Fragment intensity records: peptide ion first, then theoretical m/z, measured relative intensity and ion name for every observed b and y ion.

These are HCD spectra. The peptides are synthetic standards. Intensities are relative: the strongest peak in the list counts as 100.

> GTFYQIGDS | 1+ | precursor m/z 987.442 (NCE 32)
221.077, 23 "y2+"
306.145, 100 "b3+"
391.182, 36 "y4+"
469.208, 68 "b4+"
519.241, 32 "y5+"
597.267, 77 "b5+"
710.351, 27 "b6+"

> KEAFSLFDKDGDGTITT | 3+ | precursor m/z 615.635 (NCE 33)
120.066, 81 "y1+"
221.113, 100 "y2+"
258.145, 12 "b2+"
282.145, 6 "b5++"
329.182, 13 "b3+"
334.197, 1 "y3+"
476.250, 15 "b4+"
563.282, 11 "b5+"
591.295, 5 "b10++"
619.806, 4 "b11++"
641.812, 2 "y12++"
676.366, 24 "b6+"
677.320, 10 "b12++"
705.830, 4 "b13++"
756.354, 18 "b14++"
812.896, 5 "b15++"
823.435, 10 "b7+"
863.420, 1 "b16++"
938.462, 9 "b8+"
1066.557, 2 "b9+"
1181.584, 3 "b10+"

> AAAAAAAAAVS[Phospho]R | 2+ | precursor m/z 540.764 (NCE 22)
143.081, 20 "b2+"
175.119, 6 "y1+"
214.119, 52 "b3+"
285.156, 75 "b4+"
342.117, 14 "y2+"
356.193, 87 "b5+"
398.689, 3 "y8++"
427.230, 80 "b6+"
434.208, 4 "y9++"
441.186, 10 "y3+"
469.726, 19 "y10++"
498.267, 58 "b7+"
505.245, 3 "y11++"
512.223, 44 "y4+"
569.304, 33 "b8+"
583.260, 70 "y5+"
640.341, 15 "b9+"
654.297, 88 "y6+"
725.334, 100 "y7+"
739.410, 7 "b10+"
796.371, 77 "y8+"
867.408, 33 "y9+"
938.445, 16 "y10+"

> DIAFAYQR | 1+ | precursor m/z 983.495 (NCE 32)
175.119, 44 "y1+"
229.118, 17 "b2+"
300.155, 40 "b3+"
303.178, 7 "y2+"
447.224, 20 "b4+"
466.241, 7 "y3+"
518.261, 26 "b5+"
537.278, 9 "y4+"
681.324, 7 "b6+"
684.346, 7 "y5+"
755.383, 9 "y6+"
868.468, 100 "y7+"

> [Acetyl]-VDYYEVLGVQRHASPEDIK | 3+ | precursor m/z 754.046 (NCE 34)
147.113, 48 "y1+"
257.113, 66 "b2+"
260.197, 100 "y2+"
375.224, 21 "y3+"
420.177, 75 "b3+"
504.266, 3 "y4+"
526.778, 2 "y9++"
583.240, 28 "b4+"
590.807, 5 "y10++"
601.319, 43 "y5+"
640.341, 8 "y11++"
668.852, 53 "y12++"
688.351, 24 "y6+"
712.282, 18 "b5+"
725.394, 52 "y13++"
751.375, 2 "b12++"
759.388, 10 "y7+"
774.928, 43 "y14++"
811.351, 4 "b6+"
839.450, 57 "y15++"
896.447, 7 "y8+"
920.981, 54 "y16++"
1000.971, 5 "b17++"
1002.513, 10 "y17++"
1052.548, 6 "y9+"
1060.026, 18 "y18++"
1180.607, 5 "y10+"
1279.675, 2 "y11+"
1336.697, 13 "y12+"
1449.781, 5 "y13+"